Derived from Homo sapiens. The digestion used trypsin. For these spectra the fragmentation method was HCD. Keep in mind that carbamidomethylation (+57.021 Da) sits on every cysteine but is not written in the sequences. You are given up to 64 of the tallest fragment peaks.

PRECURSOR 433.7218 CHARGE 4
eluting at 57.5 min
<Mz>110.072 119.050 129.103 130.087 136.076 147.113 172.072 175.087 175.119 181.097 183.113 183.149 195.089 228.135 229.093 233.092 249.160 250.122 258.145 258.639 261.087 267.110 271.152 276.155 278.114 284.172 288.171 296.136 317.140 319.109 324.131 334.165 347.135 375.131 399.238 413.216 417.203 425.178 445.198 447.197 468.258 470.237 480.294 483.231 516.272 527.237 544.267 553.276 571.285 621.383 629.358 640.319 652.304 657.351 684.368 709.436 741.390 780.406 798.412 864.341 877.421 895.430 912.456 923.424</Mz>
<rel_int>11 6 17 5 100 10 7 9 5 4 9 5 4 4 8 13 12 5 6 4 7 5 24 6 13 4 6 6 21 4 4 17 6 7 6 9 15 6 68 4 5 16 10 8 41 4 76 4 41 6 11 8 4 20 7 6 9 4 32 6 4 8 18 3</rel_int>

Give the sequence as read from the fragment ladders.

The neutral mass calculated from the precursor m/z 433.7218 and charge 4+ is 1730.858 Da.

Stepping through the y ions from the C-terminus, beginning from water plus a proton (19.018):
y1 147.113: +128.095 = K
y2 276.155: +129.042 = E
y3 413.216: +137.061 = H
y4 470.237: +57.021 = G
y5 571.285: +101.048 = T
y6 684.368: +113.083 = L/I
y7 741.390: +57.022 = G
y8 798.412: +57.022 = G
y9 912.456: +114.044 = N
Step from the last y ion to MH+: 819.41 = a gap, left open

For the b series, read from the N-terminus and start from a proton (1.007):
b2 317.140: +316.133 = possibly C(+57.02) + R (order not shown)
b3 445.198: +128.058 = Q
b4 544.267: +99.069 = V
b5 657.351: +113.084 = L/I

Given the precursor mass, the b ion at 657.351 and the y ion at 912.456 break bonds that are 163.07 apart: Y

The steps fix {316.133}QVLYNGGLTGHEK, where a mass stands for residues that they leave open. I and L are not distinguished.

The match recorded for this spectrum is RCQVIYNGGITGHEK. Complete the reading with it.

Gap 316.133 -> RC[+57.0215] (316.132)
Calculated mass 1730.852 Da; observed 1730.858 Da.

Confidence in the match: 99%
Fragment matches:
immonium H 110.072
y1-H2O 129.103
y1-NH3 130.087
immonium Y 136.076
y1 147.113
int. NG 172.072
int. GH 195.089
int. QV 228.135
int. NGG 229.093
y2-H2O 258.145
int. HE 267.110
y2 276.155
int. YN 278.114
int. TGH 296.136
b2 317.140
int. GHE 324.131
y3 413.216
a3 417.203
int. TGHE 425.178
b3 445.198
y4 470.237
a4 516.272
b4-NH3 527.237
b4 544.267
y5-H2O 553.276
y5 571.285
a5 629.358
b5-NH3 640.319
b5 657.351
y6 684.368
y7 741.390
y8-H2O 780.406
y8 798.412
y9-NH3 895.430
y9 912.456